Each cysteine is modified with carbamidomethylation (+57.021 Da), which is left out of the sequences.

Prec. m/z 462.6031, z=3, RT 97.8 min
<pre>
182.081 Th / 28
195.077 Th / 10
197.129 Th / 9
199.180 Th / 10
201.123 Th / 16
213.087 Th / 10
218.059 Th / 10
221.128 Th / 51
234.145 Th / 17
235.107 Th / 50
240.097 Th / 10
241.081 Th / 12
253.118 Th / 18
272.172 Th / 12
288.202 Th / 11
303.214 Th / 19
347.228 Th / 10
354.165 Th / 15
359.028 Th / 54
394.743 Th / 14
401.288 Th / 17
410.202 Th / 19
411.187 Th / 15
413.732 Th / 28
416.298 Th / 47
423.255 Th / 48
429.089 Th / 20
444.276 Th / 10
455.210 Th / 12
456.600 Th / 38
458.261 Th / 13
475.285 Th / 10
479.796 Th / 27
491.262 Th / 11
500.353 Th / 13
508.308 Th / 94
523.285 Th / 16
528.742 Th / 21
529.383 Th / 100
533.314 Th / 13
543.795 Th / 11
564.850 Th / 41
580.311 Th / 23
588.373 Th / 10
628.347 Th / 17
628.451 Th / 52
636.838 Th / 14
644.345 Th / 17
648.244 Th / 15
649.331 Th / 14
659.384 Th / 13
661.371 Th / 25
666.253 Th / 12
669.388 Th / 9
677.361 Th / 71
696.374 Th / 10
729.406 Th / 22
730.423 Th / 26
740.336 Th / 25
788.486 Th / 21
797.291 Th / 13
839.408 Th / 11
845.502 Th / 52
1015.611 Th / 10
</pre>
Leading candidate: QELGLGCVLIRK
Chance of being right: 99%
Not ruled out: none
PTMs: only the fixed ones
Chemical formula: C60H108N18O17S
Mass error: +1.0 ppm
Bond coverage: 9 of 11
Protein: Adenine phosphoribosyltransferase (APRT, P07741)
Location: 77-88
Protein's organism: Homo sapiens
Residues whose order the peaks leave open: Q1-E2, R11-K12
Annotated peaks: internal-GC at 218.059, b2-H2O at 240.097, b2-NH3 at 241.081, y2 at 303.214, b3-NH3 at 354.165, y6^2 at 394.743, b4-H2O at 410.202, b4-NH3 at 411.187, y3 at 416.298, y7^2 at 423.255, p-H2O^3 at 456.600, y8^2 at 479.796, y9^2 at 508.308, b5-H2O at 523.285, y4 at 529.383, y10^2 at 564.850, b6-H2O at 580.311, y5 at 628.451, b7-H2O at 740.336, y6 at 788.486, b8-H2O at 839.408, y7 at 845.502, y9 at 1015.611

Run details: This one is from Homo sapiens. Recorded for this sample: material: cell lysate tryptic digest; method: 1D RP UHPLC-MS/MS, 240 min gradient. Ion dissociation was performed by HCD.